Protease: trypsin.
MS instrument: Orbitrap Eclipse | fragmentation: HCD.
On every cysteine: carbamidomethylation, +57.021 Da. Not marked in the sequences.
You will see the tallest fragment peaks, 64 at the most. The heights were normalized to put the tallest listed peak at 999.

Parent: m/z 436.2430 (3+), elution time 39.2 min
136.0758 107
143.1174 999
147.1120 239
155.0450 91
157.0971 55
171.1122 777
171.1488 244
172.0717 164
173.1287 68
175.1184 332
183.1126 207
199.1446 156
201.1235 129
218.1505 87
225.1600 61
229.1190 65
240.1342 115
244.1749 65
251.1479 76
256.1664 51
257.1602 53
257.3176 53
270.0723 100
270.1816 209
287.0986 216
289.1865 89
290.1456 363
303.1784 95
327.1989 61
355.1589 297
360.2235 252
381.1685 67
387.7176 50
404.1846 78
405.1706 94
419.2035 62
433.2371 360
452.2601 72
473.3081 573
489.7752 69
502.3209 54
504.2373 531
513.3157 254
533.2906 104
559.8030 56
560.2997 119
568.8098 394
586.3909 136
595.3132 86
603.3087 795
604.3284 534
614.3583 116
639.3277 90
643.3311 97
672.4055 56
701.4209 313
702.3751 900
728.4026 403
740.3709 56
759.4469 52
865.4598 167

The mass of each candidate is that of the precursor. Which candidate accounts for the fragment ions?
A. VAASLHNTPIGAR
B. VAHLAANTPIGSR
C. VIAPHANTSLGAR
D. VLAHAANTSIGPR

The answer is A. Series b and y, matched ions: 13 for A, 4 for B, 3 for C and 5 for D.

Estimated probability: 0.99
Fragment assignments: 143.1174 is a2 | 171.1122 is b2 | 175.1184 is y1 | 257.1602 is y5(2+) | 303.1784 is y3 | 433.2371 is y8(2+) | 489.7752 is y9(2+) | 513.3157 is y5 | 533.2906 is y10(2+) | 559.8030 is y11-H2O(2+) | 560.2997 is y11-NH3(2+) | 568.8098 is y11(2+) | 604.3284 is y12(2+) | 614.3583 is y6 | 728.4026 is y7 | 865.4598 is y8
Probable second peptide in the scan: AVVVVDDR, charge 2, m/z 436.74; its peaks: 270.1816 is b3 | 290.1456 is y2 | 405.1706 is y3 | 504.2373 is y4 | 603.3087 is y5 | 702.3751 is y6